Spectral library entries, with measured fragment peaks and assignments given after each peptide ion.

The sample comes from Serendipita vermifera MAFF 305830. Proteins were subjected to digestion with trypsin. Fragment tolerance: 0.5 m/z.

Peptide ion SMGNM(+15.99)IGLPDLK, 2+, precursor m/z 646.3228
<peaks>
(260.4, 0.16) <y2>
(319.3, 0.03)
(326.2, 0.04)
(344.1, 0.02)
(428.4, 0.02)
(432.0, 0.02)
(454.2, 0.02)
(456.3, 0.02)
(472.3, 1.00) <y4>
(473.4, 0.07) <y4 isotope>
(496.4, 0.03)
(502.3, 0.03)
(508.7, 0.02)
(519.4, 0.03) <b5-H2O>
(520.4, 0.05) <b5-NH3>
(528.2, 0.02)
(537.3, 0.24) <b5>
(561.5, 0.02)
(567.1, 0.02)
(569.3, 0.10)
(570.3, 0.04)
(572.9, 0.02)
(585.5, 0.11) <y5>
(587.6, 0.02)
(603.0, 0.04) <y11^2>
(614.6, 0.11)
(615.5, 0.03)
(619.9, 0.13)
(625.6, 0.02)
(628.6, 0.05)
(632.3, 0.05) <b6-H2O>
(633.4, 0.07) <b6-NH3>
(636.5, 0.04)
(637.5, 0.15) <precursor-H2O^2>
(672.2, 0.09)
(679.2, 0.02)
(689.3, 0.03) <b7-H2O>
(690.3, 0.07) <b7-NH3>
(721.6, 0.02)
(739.5, 0.04)
(753.6, 0.02)
(755.6, 0.19) <y7>
(756.5, 0.09) <y7 isotope>
(757.7, 0.02)
(780.0, 0.02)
(784.5, 0.04)
(785.4, 0.10)
(786.4, 0.02)
(792.5, 0.02)
(802.4, 0.36) <b8-H2O>
(803.3, 0.27)
(804.8, 0.02)
(820.4, 0.21) <b8>
(821.4, 0.03) <b8 isotope>
(902.6, 0.07) <y8>
(968.3, 0.02)
(1014.7, 0.02)
(1016.9, 0.03)
(1032.5, 0.17) <b10>
(1073.5, 0.24) <y10>
(1074.8, 0.02)
(1086.5, 0.02)
(1143.0, 0.02)
(1145.7, 0.07) <b11>
</peaks>
ID confidence: 99%